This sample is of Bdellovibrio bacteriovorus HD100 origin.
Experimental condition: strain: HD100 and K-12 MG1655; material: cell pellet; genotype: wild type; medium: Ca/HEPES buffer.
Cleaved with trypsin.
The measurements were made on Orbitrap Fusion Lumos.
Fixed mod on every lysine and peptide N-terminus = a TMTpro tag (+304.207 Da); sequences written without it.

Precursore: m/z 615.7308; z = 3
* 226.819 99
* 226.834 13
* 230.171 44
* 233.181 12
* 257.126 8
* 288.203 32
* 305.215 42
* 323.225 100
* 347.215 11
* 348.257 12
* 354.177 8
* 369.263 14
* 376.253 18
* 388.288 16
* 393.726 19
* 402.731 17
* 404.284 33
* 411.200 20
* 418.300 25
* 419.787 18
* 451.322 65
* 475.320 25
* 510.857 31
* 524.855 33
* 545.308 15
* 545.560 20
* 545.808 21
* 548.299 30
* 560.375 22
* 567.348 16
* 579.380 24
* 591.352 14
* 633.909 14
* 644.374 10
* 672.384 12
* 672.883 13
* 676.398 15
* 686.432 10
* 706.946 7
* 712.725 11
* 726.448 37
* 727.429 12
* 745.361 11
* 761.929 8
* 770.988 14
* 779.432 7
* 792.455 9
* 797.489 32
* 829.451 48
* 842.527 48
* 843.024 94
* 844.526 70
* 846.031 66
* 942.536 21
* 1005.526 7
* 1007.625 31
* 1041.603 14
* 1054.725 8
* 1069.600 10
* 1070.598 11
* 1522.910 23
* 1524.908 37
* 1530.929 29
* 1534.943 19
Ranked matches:
  KTPLAFQK: 99%
Mass error: +0.0 ppm; Explained intensity: 20%; Bond coverage: 6 of 7; Source protein: NAD(P)-binding domain-containing protein (Bd3629, Q6MHC1); Residues: 325-332; Taxon: Bdellovibrio bacteriovorus; Observed mass: 1844.171 Da
Ion assignments:
intact tag 305.215
b_1^2+ 369.263
b_2^2+ 419.787
y_1 451.322
b_4^2+ 524.855
b_5^2+ 560.375
y_2 579.380
b_6^2+ 633.909
y_3 726.448
y_4 797.489
y_6 1007.625